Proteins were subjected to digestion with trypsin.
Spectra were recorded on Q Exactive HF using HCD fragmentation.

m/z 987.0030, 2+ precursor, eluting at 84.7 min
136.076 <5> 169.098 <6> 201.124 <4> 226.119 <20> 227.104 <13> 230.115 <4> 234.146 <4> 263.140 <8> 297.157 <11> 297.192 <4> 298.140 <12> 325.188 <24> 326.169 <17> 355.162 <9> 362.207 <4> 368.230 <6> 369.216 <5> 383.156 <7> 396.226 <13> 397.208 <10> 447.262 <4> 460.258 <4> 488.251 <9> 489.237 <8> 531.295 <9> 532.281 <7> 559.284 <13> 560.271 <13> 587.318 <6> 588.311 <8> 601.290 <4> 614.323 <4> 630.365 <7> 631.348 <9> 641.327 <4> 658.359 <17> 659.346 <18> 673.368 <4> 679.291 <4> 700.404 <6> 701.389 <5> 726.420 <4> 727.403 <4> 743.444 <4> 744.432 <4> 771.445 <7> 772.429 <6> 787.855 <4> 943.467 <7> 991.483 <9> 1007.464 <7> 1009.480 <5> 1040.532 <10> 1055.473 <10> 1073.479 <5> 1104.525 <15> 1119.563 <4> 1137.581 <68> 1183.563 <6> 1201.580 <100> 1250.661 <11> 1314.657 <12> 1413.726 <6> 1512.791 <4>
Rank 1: APQ(+0.98)VYVLPPPEEEM(+15.99)TKK, medium, 70%; or APQVYVLPPPEEEM(+15.99)TKK via the M+1 peak, very low, 15%; or APQ(+0.98)VYVLPPP(+15.99)EEEMTKK, very low, 5%; or APQ(+0.98)VYVLPP(+15.99)PEEEMTKK, very low, 5%
Fragment matches (best match): 136.08 = imm. Y; 169.10 = b2; 298.14 = b3; 326.17 = int(PQ(+0.98)V); 362.21 = int(VYV); 369.22 = a4; 397.21 = b4; 489.24 = int(PQ(+0.98)VY); 560.27 = b5; 601.29 = y10(2+); 631.35 = a6; 641.33 = b6-H2O; 659.35 = b6; 679.29 = int(PPPEEE); 701.39 = int(PQ(+0.98)VYVL); 744.43 = a7; 772.43 = b7; 943.47 = y8-CH4SO; 1007.46 = y8; 1104.53 = y9; 1137.58 = y10-CH4SO; 1183.56 = y10-H2O; 1201.58 = y10; 1250.66 = y11-CH4SO; 1314.66 = y11; 1413.73 = y12; 1512.79 = y13-CH4SO